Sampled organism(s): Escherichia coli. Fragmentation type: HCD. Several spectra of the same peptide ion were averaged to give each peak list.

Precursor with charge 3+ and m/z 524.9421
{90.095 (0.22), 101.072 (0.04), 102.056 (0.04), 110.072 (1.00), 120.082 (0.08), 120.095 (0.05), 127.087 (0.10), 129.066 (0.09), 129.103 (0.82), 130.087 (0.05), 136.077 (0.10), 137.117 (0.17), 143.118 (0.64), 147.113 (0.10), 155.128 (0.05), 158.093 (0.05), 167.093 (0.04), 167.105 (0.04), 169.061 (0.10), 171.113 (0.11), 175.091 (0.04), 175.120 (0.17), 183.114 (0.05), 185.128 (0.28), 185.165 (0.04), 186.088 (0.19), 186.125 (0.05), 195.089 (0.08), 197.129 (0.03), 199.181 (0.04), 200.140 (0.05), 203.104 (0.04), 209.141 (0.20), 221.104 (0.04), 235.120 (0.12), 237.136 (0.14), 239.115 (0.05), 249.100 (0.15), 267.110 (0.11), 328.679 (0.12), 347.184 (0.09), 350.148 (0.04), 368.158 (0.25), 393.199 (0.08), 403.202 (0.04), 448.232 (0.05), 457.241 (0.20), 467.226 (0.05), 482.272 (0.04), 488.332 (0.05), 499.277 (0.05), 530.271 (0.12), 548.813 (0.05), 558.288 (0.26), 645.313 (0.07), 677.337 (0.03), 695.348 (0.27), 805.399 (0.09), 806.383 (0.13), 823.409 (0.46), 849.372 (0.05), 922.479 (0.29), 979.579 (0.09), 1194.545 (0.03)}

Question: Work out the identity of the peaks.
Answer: 185.128: y1 | 457.241: y4 | 558.288: y5 | 695.348: y6 | 823.409: y7 | 922.479: y8 | 530.271: y9++ | 645.313: y11++ | 171.113: b2 | 677.337: y6-H2O | 805.399: y7-H2O | 806.383: y7-NH3 | 403.202: y7-H2O++ | 143.118: a2 | 209.141: int HV-CO | 221.104: int HT-H2O | 237.136: int HV | 239.115: int HT | 249.100: int EH-H2O | 267.110: int EH | 350.148: int TEH-H2O | 368.158: int TEH | 467.226: int TEHV | 101.072: Q immonium | 102.056: E immonium | 110.072: H immonium

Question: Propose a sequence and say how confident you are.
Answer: GLITEHVQHTGSQR(+10)
Certainty: very strong

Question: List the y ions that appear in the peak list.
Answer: y1, y4, y5, y6, y7, y8, y9 and y11.